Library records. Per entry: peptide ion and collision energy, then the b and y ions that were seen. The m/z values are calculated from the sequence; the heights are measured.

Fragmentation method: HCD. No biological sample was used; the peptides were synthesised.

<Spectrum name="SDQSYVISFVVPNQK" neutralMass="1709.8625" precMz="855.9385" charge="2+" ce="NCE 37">
<productMz>147.113 203.066 275.171 331.125 389.214 418.157 486.267 581.220 585.336 680.289 684.404 793.373 831.472 918.504 1031.588 1130.657</productMz>
<int>2 8 11 10 10 6 100 3 13 3 2 1 2 6 4 2</int>
<annotation>"y(1)" "b(2)" "y(2)" "b(3)" "y(3)" "b(4)" "y(4)" "b(5)" "y(5)" "b(6)" "y(6)" "b(7)" "y(7)" "y(8)" "y(9)" "y(10)"</annotation>
</Spectrum>

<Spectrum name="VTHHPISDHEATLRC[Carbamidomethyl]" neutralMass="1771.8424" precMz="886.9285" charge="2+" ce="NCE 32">
<productMz>338.182 448.234 475.241 549.281 620.318 649.812 718.341 786.870 837.394 886.420 887.437 1088.479 1298.616 1435.675</productMz>
<int>33 5 26 4 7 9 17 6 5 52 58 7 100 9</int>
<annotation>"b(3)" "y(3)" "b(4)" "y(4)" "y(5)" "y(11)++" "y(12)++" "y(13)++" "y(14)++" "y(7)" "b(8)" "y(9)" "y(11)" "y(12)"</annotation>
</Spectrum>

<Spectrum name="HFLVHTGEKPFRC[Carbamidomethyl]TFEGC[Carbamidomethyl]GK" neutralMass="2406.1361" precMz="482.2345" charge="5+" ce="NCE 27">
<productMz>147.113 204.134 211.097 285.135 317.677 349.152 350.522 364.165 368.200 382.873 396.711 398.219 421.186 421.187 453.538 461.233 496.236 497.287 525.280 550.229 557.742 558.257 570.956 591.940 619.979 631.276 634.346 637.626 662.993 670.649 679.803 682.000 697.297 708.344</productMz>
<int>13 20 2 27 38 3 2 14 11 4 4 20 100 100 43 31 4 51 26 82 8 18 31 79 24 17 8 8 7 8 45 10 8 6</int>
<annotation>"y(1)" "y(2)" "y(4)++" "b(2)" "b(5)++" "y(6)++" "b(9)+++" "y(3)" "b(6)++" "b(10)+++" "b(7)++" "b(3)" "y(4)" "y(10)+++" "y(11)+++" "b(8)++" "y(12)+++" "b(4)" "b(9)++" "y(5)" "y(9)++" "y(14)+++" "b(14)+++" "y(15)+++" "b(15)+++" "y(10)++" "b(5)" "y(16)+++" "b(16)+++" "y(17)+++" "y(11)++" "b(17)+++" "y(6)" "y(18)+++"</annotation>
</Spectrum>

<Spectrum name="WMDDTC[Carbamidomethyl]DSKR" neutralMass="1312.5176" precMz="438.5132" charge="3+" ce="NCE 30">
<productMz>175.119 195.627 303.214 333.155 383.679 390.246 441.193 498.706 505.273 564.226 665.304 766.351 881.378 996.405</productMz>
<int>61 30 5 29 60 44 47 100 86 78 91 53 40 39</int>
<annotation>"y(1)" "y(3)++" "y(2)" "y(5)++" "y(6)++" "y(3)" "y(7)++" "y(8)++" "y(4)" "y(9)++" "y(5)" "y(6)" "y(7)" "y(8)"</annotation>
</Spectrum>

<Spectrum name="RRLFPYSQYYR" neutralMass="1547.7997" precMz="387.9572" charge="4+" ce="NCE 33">
<productMz>157.108 175.119 213.650 251.126 287.185 313.210 335.711 338.182 417.243 460.759 501.246 524.788 573.362 629.304 670.415 716.336 833.478</productMz>
<int>9 51 14 2 100 3 42 56 40 24 60 7 4 8 5 3 3</int>
<annotation>"b(2)++" "y(1)" "b(3)++" "y(3)++" "b(4)++" "b(2)" "b(5)++" "y(2)" "b(6)++" "b(7)++" "y(3)" "b(8)++" "b(4)" "y(4)" "b(5)" "y(5)" "b(6)"</annotation>
</Spectrum>

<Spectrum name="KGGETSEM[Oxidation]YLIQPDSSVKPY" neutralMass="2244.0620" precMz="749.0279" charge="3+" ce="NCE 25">
<productMz>182.081 279.134 372.188 407.229 418.676 446.724 473.235 500.208 506.297 510.753 556.750 560.267 567.295 593.329 613.292 677.321 680.361 689.310 795.388 836.345 892.441 999.409 1020.500 1112.493 1133.584 1225.577 1246.668 1353.635</productMz>
<int>3 37 3 18 16 51 2 31 3 6 30 2 1 4 10 4 10 5 6 20 100 46 12 43 11 21 1 12</int>
<annotation>"y(1)" "y(2)" "b(4)" "y(3)" "b(8)++" "y(8)++" "b(5)" "b(9)++" "y(4)" "y(9)++" "b(10)++" "b(6)" "y(10)++" "y(5)" "b(11)++" "b(12)++" "y(6)" "b(7)" "y(7)" "b(8)" "y(8)" "b(9)" "y(9)" "b(10)" "y(10)" "b(11)" "y(11)" "b(12)"</annotation>
</Spectrum>

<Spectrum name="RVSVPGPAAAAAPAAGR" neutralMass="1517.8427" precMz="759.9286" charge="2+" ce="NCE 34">
<productMz>175.119 232.140 256.177 303.178 343.209 374.215 382.724 418.243 442.277 453.761 462.257 471.267 489.280 524.799 539.294 542.305 596.352 613.342 684.379 755.416 764.441 826.453 835.478 906.516 923.506 977.553 980.527 1048.590 1077.580 1176.648 1216.680 1263.680 1287.717 1344.738 1362.749</productMz>
<int>41 6 4 6 10 5 14 29 18 30 5 22 14 5 18 7 8 10 14 9 6 4 7 13 9 18 16 53 100 5 6 18 5 18 30</int>
<annotation>"y(1)" "y(2)" "b(2)" "y(3)" "b(3)" "y(4)" "b(8)++" "b(9)++" "b(4)" "b(10)++" "y(11)++" "y(5)" "b(11)++" "b(12)++" "y(13)++" "y(6)" "b(6)" "y(7)" "y(8)" "y(9)" "b(8)" "y(10)" "b(9)" "b(10)" "y(11)" "b(11)" "y(12)" "b(12)" "y(13)" "y(14)" "b(14)" "y(15)" "b(15)" "b(16)" "y(16)"</annotation>
</Spectrum>

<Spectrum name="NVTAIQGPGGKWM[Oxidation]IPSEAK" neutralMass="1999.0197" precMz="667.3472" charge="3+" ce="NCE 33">
<productMz>147.113 214.119 218.150 315.166 386.203 434.225 531.277 644.361 658.837 687.348 791.397 807.919 843.438 893.961 977.476 1316.667 1373.688</productMz>
<int>39 66 32 9 6 7 100 11 37 63 9 22 24 57 27 6 17</int>
<annotation>"y(1)" "b(2)" "y(2)" "b(3)" "b(4)" "y(4)" "y(5)" "y(6)" "y(12)++" "y(13)++" "y(7)" "y(15)++" "y(16)++" "y(17)++" "y(8)" "y(12)" "y(13)"</annotation>
</Spectrum>

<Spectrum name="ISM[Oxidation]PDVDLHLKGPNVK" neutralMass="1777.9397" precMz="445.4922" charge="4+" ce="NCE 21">
<productMz>147.113 201.123 257.653 298.184 335.878 348.159 374.221 378.242 407.243 445.586 446.772 477.937 503.314 514.298 526.948 555.959 560.238 560.827 610.362 642.393 667.875 716.401 755.477 774.334</productMz>
<int>3 12 1 1 20 5 2 3 7 35 4 100 14 4 46 28 7 23 19 3 8 95 1 3</int>
<annotation>"y(1)" "b(2)" "y(5)++" "y(8)+++" "y(9)+++" "b(3)" "y(10)+++" "y(7)++" "y(11)+++" "y(12)+++" "y(8)++" "y(13)+++" "y(9)++" "y(5)" "y(14)+++" "y(15)+++" "b(5)" "y(10)++" "y(11)++" "y(6)" "y(12)++" "y(13)++" "y(7)" "b(7)"</annotation>
</Spectrum>